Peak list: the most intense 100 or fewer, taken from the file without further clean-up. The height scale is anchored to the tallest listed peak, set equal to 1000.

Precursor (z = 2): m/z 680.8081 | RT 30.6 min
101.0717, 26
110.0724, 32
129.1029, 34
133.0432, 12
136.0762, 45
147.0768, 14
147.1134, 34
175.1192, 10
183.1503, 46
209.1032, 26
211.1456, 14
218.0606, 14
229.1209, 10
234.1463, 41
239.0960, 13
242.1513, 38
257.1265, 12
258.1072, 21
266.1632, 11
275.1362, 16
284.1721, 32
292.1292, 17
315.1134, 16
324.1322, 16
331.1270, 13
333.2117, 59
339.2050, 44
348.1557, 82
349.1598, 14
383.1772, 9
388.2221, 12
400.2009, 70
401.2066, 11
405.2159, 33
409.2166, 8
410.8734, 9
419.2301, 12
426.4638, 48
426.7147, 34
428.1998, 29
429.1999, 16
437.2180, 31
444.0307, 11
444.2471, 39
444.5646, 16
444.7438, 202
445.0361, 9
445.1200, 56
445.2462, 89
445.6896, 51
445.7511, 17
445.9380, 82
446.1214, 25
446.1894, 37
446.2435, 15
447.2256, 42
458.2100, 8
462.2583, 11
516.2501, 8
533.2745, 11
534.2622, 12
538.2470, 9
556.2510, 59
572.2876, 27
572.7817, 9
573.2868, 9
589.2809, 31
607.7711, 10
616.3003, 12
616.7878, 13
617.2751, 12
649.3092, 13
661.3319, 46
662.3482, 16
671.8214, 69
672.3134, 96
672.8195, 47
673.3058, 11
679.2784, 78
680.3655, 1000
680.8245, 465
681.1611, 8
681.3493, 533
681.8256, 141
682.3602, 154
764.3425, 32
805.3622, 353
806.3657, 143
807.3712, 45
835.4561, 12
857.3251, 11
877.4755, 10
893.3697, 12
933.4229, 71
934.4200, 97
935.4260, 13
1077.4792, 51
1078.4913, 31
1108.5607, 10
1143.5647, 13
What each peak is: 101.0717: Imm-Q, 133.0432: a1+, 175.1192: y1+, 218.0606: b2+, 315.1134: b3+, 339.2050: internal-PIQ, 400.2009: a4+, 401.2066: a4+ isotope, 428.1998: b4+, 429.1999: b4+ isotope, 458.2100: y8-H2O++, 538.2470: b5-H2O+, 556.2510: b5+, 572.2876: y10++, 805.3622: y7+, 806.3657: y7+ isotope, 807.3712: y7+ 2nd isotope, 933.4229: y8+, 1143.5647: y10+
Best candidate: C(+57.02)GPIQPATC(+57.02)NSR (prob. 50%)
Precursor neutral mass: 1359.602 Da

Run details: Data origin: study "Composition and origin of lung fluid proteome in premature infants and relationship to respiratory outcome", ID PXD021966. Taxon: Homo sapiens. Sample conditions: material: tracheal aspirate; clinical group: intubated premature infant with lung injury. Protease used: trypsin. The fragmentation method was HCD, and the measurements were made on Q Exactive.